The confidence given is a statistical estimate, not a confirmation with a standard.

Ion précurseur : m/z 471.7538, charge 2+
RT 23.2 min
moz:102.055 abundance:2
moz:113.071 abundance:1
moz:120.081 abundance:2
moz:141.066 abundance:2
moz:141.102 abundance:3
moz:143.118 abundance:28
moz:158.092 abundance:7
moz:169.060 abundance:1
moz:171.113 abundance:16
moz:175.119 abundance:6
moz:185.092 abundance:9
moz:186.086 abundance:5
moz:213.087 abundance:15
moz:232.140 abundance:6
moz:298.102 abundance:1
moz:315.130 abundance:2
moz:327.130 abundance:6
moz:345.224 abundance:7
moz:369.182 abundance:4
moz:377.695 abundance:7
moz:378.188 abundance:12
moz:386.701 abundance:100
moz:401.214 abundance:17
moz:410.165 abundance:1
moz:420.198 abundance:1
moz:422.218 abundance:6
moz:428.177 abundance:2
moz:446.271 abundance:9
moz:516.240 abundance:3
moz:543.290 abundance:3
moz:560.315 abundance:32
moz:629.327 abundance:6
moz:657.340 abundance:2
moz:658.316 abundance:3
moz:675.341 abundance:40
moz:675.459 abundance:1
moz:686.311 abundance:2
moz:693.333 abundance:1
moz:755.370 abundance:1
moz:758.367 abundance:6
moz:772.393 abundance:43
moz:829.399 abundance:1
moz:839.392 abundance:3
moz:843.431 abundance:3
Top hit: VAPDNTIGR
Chance of being right: 0.99
Also possible: none in contention
Molecular formula: C39H67N13O14 | Bond coverage: 8 of 8 | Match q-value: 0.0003 | Measured neutral mass: 941.493 Da | Order taken from the database: none
Annotated peaks: 175.119: y1 | 232.140: y2 | 345.224: y3 | 446.271: y4 | 560.315: y5 | 675.341: y6 | 772.393: y7 | 386.701: y7^2 | 843.431: y8 | 422.218: y8^2 | 171.113: b2 | 158.092: y1-NH3 | 543.290: y5-NH3 | 658.316: y6-NH3 | 755.370: y7-NH3 | 377.695: y7-H2O^2 | 378.188: y7-NH3^2 | 143.118: a2 | 185.092: internal PD-CO | 213.087: internal PD | 327.130: internal PDN | 428.177: internal PDNT
Likely interfering peptide: NAELDPER (2+, m/z 472.23): 186.086: b2 | 315.130: b3 | 401.214: y3 | 516.240: y4 | 629.327: y5 | 758.367: y6 | 829.399: y7

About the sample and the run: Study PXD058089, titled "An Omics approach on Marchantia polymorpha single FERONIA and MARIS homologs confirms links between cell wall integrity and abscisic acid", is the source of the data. The sample is from Marchantia polymorpha. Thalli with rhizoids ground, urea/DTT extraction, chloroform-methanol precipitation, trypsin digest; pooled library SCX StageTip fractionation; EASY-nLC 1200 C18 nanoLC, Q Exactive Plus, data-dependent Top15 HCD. The proteins were cleaved with trypsin. Setup: Q Exactive Plus, HCD.